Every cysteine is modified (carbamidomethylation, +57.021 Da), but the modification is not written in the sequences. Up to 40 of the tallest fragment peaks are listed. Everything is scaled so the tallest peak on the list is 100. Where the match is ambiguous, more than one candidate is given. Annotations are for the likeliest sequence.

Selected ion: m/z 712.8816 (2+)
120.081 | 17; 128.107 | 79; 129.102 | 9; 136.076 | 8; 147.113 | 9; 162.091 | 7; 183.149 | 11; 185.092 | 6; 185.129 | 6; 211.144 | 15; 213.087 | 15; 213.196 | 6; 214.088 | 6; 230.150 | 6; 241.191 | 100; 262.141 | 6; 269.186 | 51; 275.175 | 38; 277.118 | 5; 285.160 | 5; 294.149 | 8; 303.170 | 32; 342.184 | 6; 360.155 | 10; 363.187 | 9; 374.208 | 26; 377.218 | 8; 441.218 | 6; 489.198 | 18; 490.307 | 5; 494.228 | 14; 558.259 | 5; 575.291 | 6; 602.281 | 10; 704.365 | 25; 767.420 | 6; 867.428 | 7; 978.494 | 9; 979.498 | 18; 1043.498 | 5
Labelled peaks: [(120.081, "imm. F"), (128.107, "a(1)+"), (129.102, "y(1)-H2O+"), (136.076, "imm. Y"), (147.113, "y(1)+"), (183.149, "internal-PI-CO"), (185.129, "internal-AL"), (211.144, "internal-PI"), (262.141, "y(2)+"), (275.175, "a(2)+"), (285.160, "b(2)-H2O+"), (303.170, "b(2)+"), (342.184, "internal-PIM"), (363.187, "y(3)+"), (374.208, "b(3)+"), (494.228, "y(4)+"), (558.259, "internal-PIMTD"), (704.365, "y(6)+"), (867.428, "y(7)+")]
Peptide: (ac)-IFALAYPIMTDK
Assignment confidence: 85%
Modifications: acetylation on the N-terminus
Formula: C68H105N13O18S
Precursor error: +4.6 ppm
Bond coverage: 8 of 11
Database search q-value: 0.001
Precursor neutral mass: 1423.749 Da
Order not shown by the fragments: I1-F2, L4-A5, P7-I8

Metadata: The peptides come from proteins digested with trypsin. The fragmentation method was HCD, and the measurements were made on Q Exactive.